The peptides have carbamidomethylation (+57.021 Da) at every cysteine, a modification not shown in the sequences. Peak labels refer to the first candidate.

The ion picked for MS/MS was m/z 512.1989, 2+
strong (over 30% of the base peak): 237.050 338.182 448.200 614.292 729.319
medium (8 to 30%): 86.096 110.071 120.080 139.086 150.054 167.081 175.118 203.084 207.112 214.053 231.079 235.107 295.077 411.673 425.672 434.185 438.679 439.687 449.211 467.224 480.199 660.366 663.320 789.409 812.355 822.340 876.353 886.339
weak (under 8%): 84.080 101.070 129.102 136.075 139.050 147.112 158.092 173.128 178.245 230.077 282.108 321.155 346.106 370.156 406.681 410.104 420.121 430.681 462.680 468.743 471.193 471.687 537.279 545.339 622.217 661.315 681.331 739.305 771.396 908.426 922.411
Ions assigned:
y1 +R 175.12
y2 +Y 338.18
y3 +E 467.22
y4 +F 614.29
y5 +D 729.32
y6 +M[Oxidation] 876.35
y6²⁺ 438.68
b2 +M[Oxidation]M[Oxidation] 295.08
b3 +D 410.10
y1-NH3 158.09
y2-NH3 321.16
y3-H2O 449.21
y6-CH4SO 812.36
y6-CH4SO²⁺ 406.68
b2-CH4SO 231.08
b3-CH4SO 346.11
b5-CH4SO 622.22
precursor-CH4SO²⁺ 480.20
imm F 120.08
imm Y 136.08
What it could be:
1. M[Oxidation]M[Oxidation]DFEYR - 99%
Formula: C43H62N10O15S2
Calculated mass: 1022.3838 Da
Precursor error: -0.5 ppm
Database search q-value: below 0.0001
Observed mass: 1022.383 Da

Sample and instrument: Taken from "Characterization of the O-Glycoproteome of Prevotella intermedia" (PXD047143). Species: Prevotella intermedia ATCC 25611 = DSM 20706. Experimental condition: strain: ATCC 25611. The digest was prepared with trypsin. Acquisition was done on Orbitrap Fusion Lumos.